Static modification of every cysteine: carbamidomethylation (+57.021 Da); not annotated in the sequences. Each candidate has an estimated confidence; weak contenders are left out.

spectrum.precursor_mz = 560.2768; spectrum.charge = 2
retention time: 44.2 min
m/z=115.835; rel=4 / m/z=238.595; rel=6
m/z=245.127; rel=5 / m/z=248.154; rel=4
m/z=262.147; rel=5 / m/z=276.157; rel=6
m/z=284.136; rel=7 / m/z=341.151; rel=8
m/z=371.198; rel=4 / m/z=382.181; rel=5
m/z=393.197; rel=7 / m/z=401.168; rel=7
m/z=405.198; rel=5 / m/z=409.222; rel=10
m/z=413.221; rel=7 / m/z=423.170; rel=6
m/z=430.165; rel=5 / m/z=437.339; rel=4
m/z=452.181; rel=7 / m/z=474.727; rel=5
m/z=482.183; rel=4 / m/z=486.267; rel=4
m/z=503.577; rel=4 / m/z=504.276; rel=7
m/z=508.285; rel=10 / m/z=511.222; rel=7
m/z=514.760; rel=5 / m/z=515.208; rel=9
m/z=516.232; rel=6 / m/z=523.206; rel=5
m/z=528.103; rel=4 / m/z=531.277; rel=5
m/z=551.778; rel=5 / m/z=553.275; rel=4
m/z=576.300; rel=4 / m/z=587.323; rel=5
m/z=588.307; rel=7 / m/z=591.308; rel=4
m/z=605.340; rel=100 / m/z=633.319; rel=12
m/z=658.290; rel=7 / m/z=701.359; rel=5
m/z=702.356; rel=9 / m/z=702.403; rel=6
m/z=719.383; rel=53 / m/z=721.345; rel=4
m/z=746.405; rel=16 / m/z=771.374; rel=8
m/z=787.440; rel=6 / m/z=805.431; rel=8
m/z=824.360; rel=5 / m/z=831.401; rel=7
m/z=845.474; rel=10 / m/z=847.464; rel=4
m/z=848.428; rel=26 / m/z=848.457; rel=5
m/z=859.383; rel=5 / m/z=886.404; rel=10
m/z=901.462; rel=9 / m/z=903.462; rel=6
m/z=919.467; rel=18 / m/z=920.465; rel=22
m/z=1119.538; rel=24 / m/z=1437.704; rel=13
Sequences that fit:
1) AEAENPVFSR | 99%
Calculated monoisotopic mass: 1118.5356 Da
Precursor mass error: +3.0 ppm
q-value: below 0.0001
Observed mass: 1118.539 Da
Peak annotations: 262.147 [y2] | 409.222 [y3] | 508.285 [y4] | 605.340 [y5] | 719.383 [y6] | 848.428 [y7] | 919.467 [y8] | 401.168 [b4] | 515.208 [b5] | 245.127 [y2-NH3] | 587.323 [y5-H2O] | 588.307 [y5-NH3] | 701.359 [y6-H2O] | 702.356 [y6-NH3] | 831.401 [y7-NH3] | 901.462 [y8-H2O] | 1119.538 [precursor]

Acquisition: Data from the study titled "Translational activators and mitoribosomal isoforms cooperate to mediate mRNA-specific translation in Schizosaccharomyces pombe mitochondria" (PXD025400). Source species: Schizosaccharomyces pombe 927. Recorded for this sample: material: mitochondria; extract: anti-cMyc immunoprecipitate. The peptides come from proteins digested with trypsin. Instrument = timsTOF Pro.